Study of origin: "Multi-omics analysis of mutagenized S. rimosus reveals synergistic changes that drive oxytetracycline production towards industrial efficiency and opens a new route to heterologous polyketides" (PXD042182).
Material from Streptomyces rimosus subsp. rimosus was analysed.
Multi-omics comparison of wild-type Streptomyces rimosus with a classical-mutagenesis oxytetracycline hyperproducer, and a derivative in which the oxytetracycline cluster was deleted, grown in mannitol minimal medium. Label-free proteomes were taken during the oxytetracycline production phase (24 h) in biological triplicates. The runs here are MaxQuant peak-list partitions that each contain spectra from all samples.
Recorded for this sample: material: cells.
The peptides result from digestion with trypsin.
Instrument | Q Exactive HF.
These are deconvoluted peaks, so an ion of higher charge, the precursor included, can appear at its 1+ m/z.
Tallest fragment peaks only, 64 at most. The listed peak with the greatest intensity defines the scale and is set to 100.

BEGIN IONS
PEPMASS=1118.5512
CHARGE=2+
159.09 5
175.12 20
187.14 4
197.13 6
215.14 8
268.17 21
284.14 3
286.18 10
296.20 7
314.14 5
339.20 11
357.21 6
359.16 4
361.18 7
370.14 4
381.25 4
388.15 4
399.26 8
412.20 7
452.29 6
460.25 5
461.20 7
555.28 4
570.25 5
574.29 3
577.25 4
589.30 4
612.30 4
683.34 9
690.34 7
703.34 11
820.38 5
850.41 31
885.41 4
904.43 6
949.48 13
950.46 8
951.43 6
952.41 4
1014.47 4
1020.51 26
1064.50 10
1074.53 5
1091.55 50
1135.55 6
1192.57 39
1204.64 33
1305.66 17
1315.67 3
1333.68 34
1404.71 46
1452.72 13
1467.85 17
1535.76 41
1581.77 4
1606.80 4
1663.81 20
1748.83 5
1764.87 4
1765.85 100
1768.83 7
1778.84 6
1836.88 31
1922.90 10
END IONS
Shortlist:
  LTVSGDGAMAEIAAVFNEVADR (prob. 99%)
PTMs: none | Elemental formula: C95H154N26O34S | Calculated monoisotopic mass: 2235.0841 Da | Precursor error: +1.7 ppm | Share of listed intensity explained: 51% | Cleavages seen: 18 of 21 | From protein: histidine kinase (rcsC, A0ABY3YXY5) | Residues: 51-72 | Precursor neutral mass: 2235.088 Da | Residues the ladder does not order: L1-T2, S4-G5, A20-D21
Assignments:
y1	175.12
a2	187.14
b2-H2O	197.13
b2	215.14
b3-H2O	296.20
int. VSGD	359.16
y3	361.18
y4	460.25
b6-H2O	555.28
y5	589.30
b7-H2O	612.30
b8-H2O	683.34
y6	703.34
y7	850.41
b10-H2O	885.41
y8	949.48
b11-H2O	1014.47
y9	1020.51
y10-NH3	1074.53
y10	1091.55
y11	1204.64
y12-H2O	1315.67
y12	1333.68
y13	1404.71
y14	1535.76
y15	1606.80
y16	1663.81
y17	1778.84
y19	1922.90